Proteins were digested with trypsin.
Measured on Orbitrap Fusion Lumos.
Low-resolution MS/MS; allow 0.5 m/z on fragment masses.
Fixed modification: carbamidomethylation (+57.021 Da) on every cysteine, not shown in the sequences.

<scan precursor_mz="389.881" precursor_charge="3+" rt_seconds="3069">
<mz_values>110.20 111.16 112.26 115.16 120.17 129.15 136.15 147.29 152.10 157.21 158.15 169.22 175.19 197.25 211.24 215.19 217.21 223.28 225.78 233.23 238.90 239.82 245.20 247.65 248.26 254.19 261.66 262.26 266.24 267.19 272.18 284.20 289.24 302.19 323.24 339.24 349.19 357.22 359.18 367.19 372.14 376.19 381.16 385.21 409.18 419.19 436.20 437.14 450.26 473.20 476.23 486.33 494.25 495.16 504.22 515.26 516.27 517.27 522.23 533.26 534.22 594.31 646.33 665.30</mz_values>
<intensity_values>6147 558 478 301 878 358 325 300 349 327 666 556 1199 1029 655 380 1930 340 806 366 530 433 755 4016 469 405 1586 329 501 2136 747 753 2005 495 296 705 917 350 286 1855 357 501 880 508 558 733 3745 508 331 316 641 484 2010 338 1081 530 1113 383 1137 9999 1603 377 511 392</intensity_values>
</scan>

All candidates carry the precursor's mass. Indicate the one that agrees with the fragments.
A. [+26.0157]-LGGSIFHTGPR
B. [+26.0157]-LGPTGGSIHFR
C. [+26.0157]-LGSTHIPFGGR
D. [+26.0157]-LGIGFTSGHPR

It is C, [+26.0157]-LGSTHIPFGGR.

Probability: 0.85
Explained peaks: 175.19 y1, 289.24 y3, 436.20 y4, 533.26 y5, 267.19 y5(2+), 646.33 y6, 197.25 b2, 284.20 b3, 385.21 b4, 522.23 b5, 261.66 b5(2+), 516.27 y5-NH3, 504.22 b5-H2O, 367.19 b4-H2O or b7(2+), 110.20 imm(H), 120.17 imm(F), 437.14 y4 13C, 517.27 y5-NH3 13C, 534.22 y5 13C